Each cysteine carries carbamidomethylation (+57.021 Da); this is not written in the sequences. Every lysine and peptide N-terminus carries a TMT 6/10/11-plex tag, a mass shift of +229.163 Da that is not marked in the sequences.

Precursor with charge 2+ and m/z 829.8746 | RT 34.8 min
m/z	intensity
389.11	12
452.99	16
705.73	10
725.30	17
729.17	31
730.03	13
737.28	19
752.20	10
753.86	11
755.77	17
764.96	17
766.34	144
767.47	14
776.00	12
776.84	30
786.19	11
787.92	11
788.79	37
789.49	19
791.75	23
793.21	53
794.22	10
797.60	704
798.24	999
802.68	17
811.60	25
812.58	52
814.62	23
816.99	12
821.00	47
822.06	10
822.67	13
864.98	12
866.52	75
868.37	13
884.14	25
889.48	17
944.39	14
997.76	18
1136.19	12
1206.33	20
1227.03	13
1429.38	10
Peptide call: TTSSMEPNEM[Oxidation]MR - weak, 50%; or TTSSMEPNEMM[Oxidation]R - very weak, 35%
Localization is not certain.
Observed mass: 1657.735 Da
What each peak is for the first candidate: 793.21 = y6, 866.52 = b6, 1206.33 = b9, 821.00 = parent-H2O++, 794.22 = y6 M+1

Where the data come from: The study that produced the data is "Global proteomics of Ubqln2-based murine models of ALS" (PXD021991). Species listed for the study: Homo sapiens and Mus musculus. Conditions of this sample: material: hippocampus; tmt channels: Ubqln2 knockout and wild type littermates mixed; method: TMT10-plex SPS-MS3, Orbitrap Fusion; fraction: 9. Proteins were subjected to digestion with trypsin. Frag. method: CID. Fragments were measured at unit resolution, so match them within 0.5 m/z.